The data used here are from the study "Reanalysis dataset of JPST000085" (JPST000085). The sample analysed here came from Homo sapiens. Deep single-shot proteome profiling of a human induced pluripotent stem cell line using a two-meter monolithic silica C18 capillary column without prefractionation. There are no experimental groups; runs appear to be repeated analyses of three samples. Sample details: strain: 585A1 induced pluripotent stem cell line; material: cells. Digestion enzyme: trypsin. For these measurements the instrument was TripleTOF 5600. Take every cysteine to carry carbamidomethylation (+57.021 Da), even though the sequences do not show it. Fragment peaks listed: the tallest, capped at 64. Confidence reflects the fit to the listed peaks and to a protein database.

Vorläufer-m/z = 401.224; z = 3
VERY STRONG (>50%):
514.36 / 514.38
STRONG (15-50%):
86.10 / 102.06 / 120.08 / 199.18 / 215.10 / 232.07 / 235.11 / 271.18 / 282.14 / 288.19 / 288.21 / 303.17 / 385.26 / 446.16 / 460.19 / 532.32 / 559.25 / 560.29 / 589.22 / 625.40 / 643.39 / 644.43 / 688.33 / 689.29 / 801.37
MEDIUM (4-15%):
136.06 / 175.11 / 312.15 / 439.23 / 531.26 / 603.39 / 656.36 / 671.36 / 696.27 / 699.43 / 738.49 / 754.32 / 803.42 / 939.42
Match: VDACLELLIR
Assignment confidence: medium, 80%
Annotation: b2 (215.10); b4 (446.16); b5 (559.25); b7 (801.37); y2-NH3 (271.18); y5-H2O (625.40); y6-H2O (738.49); a5 (531.26); int. DACL (460.19); imm(L/I) (86.10); imm(E) (102.06)